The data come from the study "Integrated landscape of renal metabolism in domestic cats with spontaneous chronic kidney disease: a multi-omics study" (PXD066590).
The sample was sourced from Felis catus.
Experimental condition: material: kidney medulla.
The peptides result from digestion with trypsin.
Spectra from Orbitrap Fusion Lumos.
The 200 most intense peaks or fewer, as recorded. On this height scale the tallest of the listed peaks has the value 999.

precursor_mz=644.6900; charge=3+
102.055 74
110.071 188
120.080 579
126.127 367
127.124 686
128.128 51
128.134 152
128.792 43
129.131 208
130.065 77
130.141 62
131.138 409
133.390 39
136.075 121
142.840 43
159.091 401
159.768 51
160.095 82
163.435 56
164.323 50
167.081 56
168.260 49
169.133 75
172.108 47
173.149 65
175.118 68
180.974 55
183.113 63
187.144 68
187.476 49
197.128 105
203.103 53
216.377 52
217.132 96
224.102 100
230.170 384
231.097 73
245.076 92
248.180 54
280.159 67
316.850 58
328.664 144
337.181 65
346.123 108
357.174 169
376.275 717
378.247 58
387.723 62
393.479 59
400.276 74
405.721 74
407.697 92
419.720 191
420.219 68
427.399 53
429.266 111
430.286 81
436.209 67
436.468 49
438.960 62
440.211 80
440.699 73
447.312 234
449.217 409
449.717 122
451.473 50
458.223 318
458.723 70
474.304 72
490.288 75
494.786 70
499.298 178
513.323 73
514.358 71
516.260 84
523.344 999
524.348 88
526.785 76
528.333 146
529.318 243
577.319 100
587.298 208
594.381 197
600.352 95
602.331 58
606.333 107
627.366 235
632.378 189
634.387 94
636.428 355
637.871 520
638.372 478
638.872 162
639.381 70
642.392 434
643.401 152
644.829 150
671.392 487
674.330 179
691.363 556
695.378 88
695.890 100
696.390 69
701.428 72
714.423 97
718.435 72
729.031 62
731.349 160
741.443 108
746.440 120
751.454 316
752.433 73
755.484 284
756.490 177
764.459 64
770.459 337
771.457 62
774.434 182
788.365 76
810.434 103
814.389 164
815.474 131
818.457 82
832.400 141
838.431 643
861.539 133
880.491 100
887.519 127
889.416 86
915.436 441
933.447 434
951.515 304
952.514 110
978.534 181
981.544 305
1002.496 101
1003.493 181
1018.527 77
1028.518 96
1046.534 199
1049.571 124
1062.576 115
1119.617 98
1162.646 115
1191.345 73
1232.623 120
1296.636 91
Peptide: [TMT6plex]-M[Oxidation]LSNFLTEDLFK[TMT6plex]
Certainty: 0.99
Also possible: none
Molecular formula: C83[13C]8H144N16[15N]2O25S
Precursor mass error: +0.1 ppm
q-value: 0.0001
Neutral mass: 1931.048 Da
Peak identities: 102.055 -> immonium E, 120.080 -> immonium F, 126.127 -> tag reporter, 127.124 -> tag reporter, 128.128 -> tag reporter, 128.134 -> tag reporter, 129.131 -> tag reporter, 130.141 -> tag reporter, 131.138 -> tag reporter, 230.170 -> cleaved tag, 346.123 -> internal TED, 376.275 -> y_1, 490.288 -> b_2, 513.323 -> b_3-CH4SO, 523.344 -> y_2, 524.348 -> y_2+i, 577.319 -> b_3, 627.366 -> b_4-CH4SO, 636.428 -> y_3, 691.363 -> b_4, 751.454 -> y_4, 774.434 -> b_5-CH4SO, 810.434 -> a_5, 838.431 -> b_5, 880.491 -> y_5, 887.519 -> b_6-CH4SO, 951.515 -> b_6, 952.514 -> b_6+i, 981.544 -> y_6, 1296.636 -> b_9